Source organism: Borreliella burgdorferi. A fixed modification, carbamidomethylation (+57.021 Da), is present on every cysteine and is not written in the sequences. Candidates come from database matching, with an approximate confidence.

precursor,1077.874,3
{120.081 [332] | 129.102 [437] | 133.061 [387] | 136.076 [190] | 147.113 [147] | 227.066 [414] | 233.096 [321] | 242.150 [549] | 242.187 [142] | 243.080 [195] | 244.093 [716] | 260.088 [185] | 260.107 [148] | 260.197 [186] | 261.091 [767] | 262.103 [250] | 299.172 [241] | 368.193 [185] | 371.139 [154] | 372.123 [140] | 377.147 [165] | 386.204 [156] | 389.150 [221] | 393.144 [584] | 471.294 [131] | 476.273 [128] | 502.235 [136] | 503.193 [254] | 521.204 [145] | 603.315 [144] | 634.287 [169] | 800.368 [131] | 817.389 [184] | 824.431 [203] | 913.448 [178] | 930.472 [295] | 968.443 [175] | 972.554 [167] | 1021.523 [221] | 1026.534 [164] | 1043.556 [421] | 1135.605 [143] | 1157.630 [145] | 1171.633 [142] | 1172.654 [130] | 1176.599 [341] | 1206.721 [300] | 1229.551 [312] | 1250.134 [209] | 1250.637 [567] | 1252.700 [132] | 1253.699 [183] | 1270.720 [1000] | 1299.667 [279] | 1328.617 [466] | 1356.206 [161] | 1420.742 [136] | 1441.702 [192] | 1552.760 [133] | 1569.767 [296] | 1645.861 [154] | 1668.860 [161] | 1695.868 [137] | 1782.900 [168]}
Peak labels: y1 +N (133.061); y2 +E (262.103); y3 +M (393.144); y4 +Q (521.204); y5 +L (634.287); b3 +IGQ (299.172); b4 +S (386.204); b8 (817.389); b9 +I (930.472); b10 +I (1043.556); b12 +KV (1270.720); b15 +PYD (1645.861); b21++ (1176.599); b22++ +F (1250.134); b23++ +V (1299.667); b24++ +L (1356.206); y2-H2O (244.093); y4-H2O (503.193); b4-H2O (368.193); b8-NH3 (800.368); b9-NH3 (913.448); b10-NH3 (1026.534); b12-CH4SO (1206.721); b12-H2O (1252.700); b12-NH3 (1253.699); int ME-CO (233.096); int LQ (242.150); int IK (242.187); int ME-H2O (243.080); int QM (260.107); int ME (261.091); int QME-H2O (371.139); int DNF (377.147); int QME (389.150); int LQME (502.235); int PYDKV (603.315); imm(F) (120.081); imm(Y) (136.076); b22++ iso1 (1250.637)
Call: IGQSIM(+15.99)NGIIKVPYDKVSYDNFVLQMEN
Confidence: 99%
Next best: none
Modified residues: oxidation on M6 | Molecular formula: C144H227N35O45S2 | Calculated mass: 3230.5992 Da | Intensity explained: 69% | Cleavages seen: 14 of 27